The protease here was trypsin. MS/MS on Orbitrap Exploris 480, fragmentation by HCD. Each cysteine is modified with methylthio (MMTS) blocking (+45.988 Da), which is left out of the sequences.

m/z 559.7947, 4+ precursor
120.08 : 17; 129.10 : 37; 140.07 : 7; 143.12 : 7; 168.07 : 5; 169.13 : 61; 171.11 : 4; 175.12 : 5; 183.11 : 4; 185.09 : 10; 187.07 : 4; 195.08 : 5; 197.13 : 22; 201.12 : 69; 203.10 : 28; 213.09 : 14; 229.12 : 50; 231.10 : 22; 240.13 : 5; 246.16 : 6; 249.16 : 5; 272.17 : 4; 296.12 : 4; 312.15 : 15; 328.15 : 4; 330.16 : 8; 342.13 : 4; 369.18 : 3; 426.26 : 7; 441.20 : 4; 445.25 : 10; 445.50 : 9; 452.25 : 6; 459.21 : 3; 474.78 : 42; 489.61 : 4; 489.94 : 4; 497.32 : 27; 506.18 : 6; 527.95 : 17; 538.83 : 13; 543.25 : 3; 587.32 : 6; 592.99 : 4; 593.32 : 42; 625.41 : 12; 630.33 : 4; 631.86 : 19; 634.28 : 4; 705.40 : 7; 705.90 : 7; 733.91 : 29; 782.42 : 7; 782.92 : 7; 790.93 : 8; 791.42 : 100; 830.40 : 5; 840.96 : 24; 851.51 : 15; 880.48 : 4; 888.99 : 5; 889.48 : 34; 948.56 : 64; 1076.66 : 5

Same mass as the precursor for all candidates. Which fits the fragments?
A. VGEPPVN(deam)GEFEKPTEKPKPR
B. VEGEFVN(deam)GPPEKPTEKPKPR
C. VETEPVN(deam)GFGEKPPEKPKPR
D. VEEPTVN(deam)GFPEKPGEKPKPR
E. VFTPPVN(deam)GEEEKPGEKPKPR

The answer is C, VETEPVN(deam)GFGEKPPEKPKPR. Totals of matched b and y ions: 5 for A, 6 for B, 23 for C, 13 for D and 7 for E.

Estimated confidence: 0.98
Assignments: {"y1 +R": 175.12, "y2 +P": 272.17, "y4 +PK": 497.32, "y4(2+)": 249.16, "y5 +K": 625.41, "y7 +PE": 851.51, "y7(2+)": 426.26, "y8 +P": 948.56, "y8(2+)": 474.78, "y9 +K": 1076.66, "y9(2+)": 538.83, "y11(2+) +GE": 631.86, "y12(2+) +F": 705.40, "y13(2+) +G": 733.91, "y13(3+)": 489.61, "y14(2+) +N(deam)": 791.42, "y14(3+)": 527.95, "y15(2+) +V": 840.96, "y16(2+) +P": 889.48, "y16(3+)": 593.32, "b2 +VE": 229.12, "b3 +T": 330.16, "b4 +E": 459.21, "y14-H2O(2+)": 782.42, "y16-H2O(2+)": 880.48, "b3-H2O": 312.15, "b4-H2O": 441.20, "a2": 201.12, "int(PV-CO)": 169.13, "int(GE)": 187.07, "int(PV)": 197.13, "int(ET-CO)": 203.10, "int(ET-H2O)": 213.09, "int(ET)": 231.10, "int(TEP)": 328.15, "int(PVN(deam)G)": 369.18, "int(EKPP)": 452.25, "immonium F": 120.08, "y13(3+)+i": 489.94, "y12(2+)+i": 705.90, "y14-H2O(2+)+i": 782.92}